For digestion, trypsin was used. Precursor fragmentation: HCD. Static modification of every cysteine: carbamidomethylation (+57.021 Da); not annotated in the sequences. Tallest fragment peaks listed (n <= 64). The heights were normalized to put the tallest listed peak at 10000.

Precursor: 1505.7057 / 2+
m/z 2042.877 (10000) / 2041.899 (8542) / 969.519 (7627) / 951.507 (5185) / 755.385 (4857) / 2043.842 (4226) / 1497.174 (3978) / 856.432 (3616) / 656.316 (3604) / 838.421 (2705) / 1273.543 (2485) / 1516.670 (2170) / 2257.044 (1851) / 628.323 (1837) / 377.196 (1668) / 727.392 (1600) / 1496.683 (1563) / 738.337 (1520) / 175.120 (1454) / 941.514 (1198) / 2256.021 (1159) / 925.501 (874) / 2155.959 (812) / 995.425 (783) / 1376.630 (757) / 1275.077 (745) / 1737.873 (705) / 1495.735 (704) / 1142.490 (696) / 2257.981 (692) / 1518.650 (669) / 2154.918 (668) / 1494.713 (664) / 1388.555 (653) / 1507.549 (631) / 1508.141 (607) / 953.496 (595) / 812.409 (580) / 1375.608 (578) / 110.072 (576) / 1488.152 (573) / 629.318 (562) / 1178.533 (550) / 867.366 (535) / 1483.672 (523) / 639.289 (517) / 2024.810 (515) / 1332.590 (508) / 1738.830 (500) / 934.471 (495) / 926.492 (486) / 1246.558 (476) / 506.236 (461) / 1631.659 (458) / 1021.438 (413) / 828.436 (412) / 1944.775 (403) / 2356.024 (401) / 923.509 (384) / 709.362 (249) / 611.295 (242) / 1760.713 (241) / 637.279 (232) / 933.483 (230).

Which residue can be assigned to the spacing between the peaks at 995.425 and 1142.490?
gap=147.065; residue=phenylalanine (F); residue mass=147.068

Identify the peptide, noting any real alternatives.
FLSNGHVTIPGQQDKDMFQETMEAMR
Probability correct: 99%

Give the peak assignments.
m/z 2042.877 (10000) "unknown" / 2041.899 (8542) "y17" / 969.519 (7627) "b9" / 951.507 (5185) "b9-H2O" / 755.385 (4857) "b7" / 2043.842 (4226) "unknown" / 1497.174 (3978) "parent-NH3 2+" / 856.432 (3616) "b8" / 656.316 (3604) "b6" / 838.421 (2705) "b8-H2O" / 1273.543 (2485) "y10" / 1516.670 (2170) "y12" / 2257.044 (1851) "unknown" / 628.323 (1837) "a6" / 377.196 (1668) "y3" / 727.392 (1600) "a7" / 1496.683 (1563) "parent-H2O 2+" / 738.337 (1520) "y6" / 175.120 (1454) "y1" / 941.514 (1198) "a9" / 2256.021 (1159) "y19" / 925.501 (874) "unknown" / 2155.959 (812) "unknown" / 995.425 (783) "y8" / 1376.630 (757) "unknown" / 1275.077 (745) "y22 2+" / 1737.873 (705) "b16" / 1495.735 (704) "unknown" / 1142.490 (696) "y9" / 2257.981 (692) "unknown" / 1518.650 (669) "unknown" / 2154.918 (668) "unknown" / 1494.713 (664) "b14" / 1388.555 (653) "y11" / 1507.549 (631) "unknown" / 1508.141 (607) "unknown" / 953.496 (595) "unknown" / 812.409 (580) "unknown" / 1375.608 (578) "y24 2+" / 110.072 (576) "imm(H)" / 1488.152 (573) "unknown" / 629.318 (562) "unknown" / 1178.533 (550) "b21-H2O 2+" / 867.366 (535) "y7" / 1483.672 (523) "unknown" / 639.289 (517) "b6-NH3" / 2024.810 (515) "unknown" / 1332.590 (508) "unknown" / 1738.830 (500) "unknown" / 934.471 (495) "unknown" / 926.492 (486) "unknown" / 1246.558 (476) "y21 2+" / 506.236 (461) "y4" / 1631.659 (458) "y13" / 1021.438 (413) "y17 2+" / 828.436 (412) "a8" / 1944.775 (403) "unknown" / 2356.024 (401) "unknown" / 923.509 (384) "unknown" / 709.362 (249) "unknown" / 611.295 (242) "unknown" / 1760.713 (241) "unknown" / 637.279 (232) "y5" / 933.483 (230) "unknown".

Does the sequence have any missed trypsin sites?
n = 1; after K15.